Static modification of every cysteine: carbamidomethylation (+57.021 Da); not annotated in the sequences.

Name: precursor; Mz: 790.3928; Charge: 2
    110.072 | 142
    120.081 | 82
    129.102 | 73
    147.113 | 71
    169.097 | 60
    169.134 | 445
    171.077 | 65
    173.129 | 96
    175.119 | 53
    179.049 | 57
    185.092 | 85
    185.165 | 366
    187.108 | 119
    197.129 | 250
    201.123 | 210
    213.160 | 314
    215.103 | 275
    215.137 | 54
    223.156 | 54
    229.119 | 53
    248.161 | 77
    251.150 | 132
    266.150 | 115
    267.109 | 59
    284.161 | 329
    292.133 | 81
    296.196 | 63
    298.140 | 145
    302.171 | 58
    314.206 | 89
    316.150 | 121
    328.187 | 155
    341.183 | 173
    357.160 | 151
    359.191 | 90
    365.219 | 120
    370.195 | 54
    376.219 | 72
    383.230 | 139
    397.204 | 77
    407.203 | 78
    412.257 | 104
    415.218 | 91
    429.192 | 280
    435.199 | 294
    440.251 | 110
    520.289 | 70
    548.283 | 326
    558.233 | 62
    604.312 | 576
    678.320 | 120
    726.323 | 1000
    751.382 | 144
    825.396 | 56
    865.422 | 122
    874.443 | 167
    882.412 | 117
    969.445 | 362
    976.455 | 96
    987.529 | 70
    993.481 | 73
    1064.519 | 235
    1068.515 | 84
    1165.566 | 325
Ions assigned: y1 179.049, y2 292.133, y3 429.192, y4 558.233, y6 726.323, y7 825.396, y8 882.412, y9 969.445, y10 1068.515, y11 1165.566, b2 215.103, b3 328.187, b4 415.218, b4-H2O 397.204, a2 187.108, internal SPV-H2O 266.150, internal SPV 284.161, internal PAE 298.140, internal DLS 316.150, internal PVSG 341.183, internal PAEH 435.199, internal PVSGV 440.251, internal PAEHI 548.283, immonium H 110.072
Candidate peptides: {"VDLSPVSGVPAEHIC": "99%"}
PTMs: only the fixed ones
Molecular formula: C68H110N18O23S
Calculated mass: 1578.7712 Da
Precursor error: -0.1 ppm
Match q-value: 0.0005
Observed mass: 1578.771 Da
Order taken from the database: V1-D2, P10-A11

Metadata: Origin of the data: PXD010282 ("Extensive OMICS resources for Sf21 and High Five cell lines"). The study covers Spodoptera frugiperda and Trichoplusia ni. Recorded for this sample: strain: Sf21; material: cells; extract: tryptic peptides, high pH reversed-phase prefractionated; method: MaxQuant Andromeda peak list, HCD FTMS. Proteins were subjected to digestion with trypsin. Fragment peaks have been charge-reduced to 1+ wherever their charge could be determined.